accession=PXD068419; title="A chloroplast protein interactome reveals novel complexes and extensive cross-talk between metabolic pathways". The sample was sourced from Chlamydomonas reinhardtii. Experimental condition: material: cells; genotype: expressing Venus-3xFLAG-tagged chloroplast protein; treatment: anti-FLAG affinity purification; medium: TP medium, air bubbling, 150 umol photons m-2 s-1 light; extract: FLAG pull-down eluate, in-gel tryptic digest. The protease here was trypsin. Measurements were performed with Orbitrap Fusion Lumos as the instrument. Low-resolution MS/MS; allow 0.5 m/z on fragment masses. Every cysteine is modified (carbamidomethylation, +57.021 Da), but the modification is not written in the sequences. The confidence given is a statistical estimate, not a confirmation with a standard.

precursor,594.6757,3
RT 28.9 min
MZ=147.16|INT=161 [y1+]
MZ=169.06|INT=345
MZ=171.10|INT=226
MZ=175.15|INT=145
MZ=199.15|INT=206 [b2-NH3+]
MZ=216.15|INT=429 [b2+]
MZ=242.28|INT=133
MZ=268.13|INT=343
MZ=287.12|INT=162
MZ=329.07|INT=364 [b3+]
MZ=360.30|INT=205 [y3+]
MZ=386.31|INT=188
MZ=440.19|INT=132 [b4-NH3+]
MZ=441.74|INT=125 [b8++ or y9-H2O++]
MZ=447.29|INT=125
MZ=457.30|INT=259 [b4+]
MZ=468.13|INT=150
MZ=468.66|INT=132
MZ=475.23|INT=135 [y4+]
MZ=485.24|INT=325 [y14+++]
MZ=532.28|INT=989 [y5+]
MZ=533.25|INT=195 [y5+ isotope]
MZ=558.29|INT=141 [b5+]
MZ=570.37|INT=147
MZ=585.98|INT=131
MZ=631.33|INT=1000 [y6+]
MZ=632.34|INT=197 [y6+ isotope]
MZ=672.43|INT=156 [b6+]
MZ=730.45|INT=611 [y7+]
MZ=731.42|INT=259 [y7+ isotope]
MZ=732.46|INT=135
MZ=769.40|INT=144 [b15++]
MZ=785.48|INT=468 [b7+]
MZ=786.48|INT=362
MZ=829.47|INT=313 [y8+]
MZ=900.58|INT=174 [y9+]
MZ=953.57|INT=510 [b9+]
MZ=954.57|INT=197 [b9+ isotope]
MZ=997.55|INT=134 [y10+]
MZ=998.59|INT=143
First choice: SQLKTNLPAVVVGDNVK - 0.99
PTMs: none
Molecular formula: C78H136N22O25
Theoretical neutral mass: 1781.0047 Da
Mass error: +0.3 ppm
Share of listed intensity explained: 73%
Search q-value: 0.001
Protein: Uncharacterized protein (CHLRE_17g734450v5, A8IW44)
Position in protein: 37-53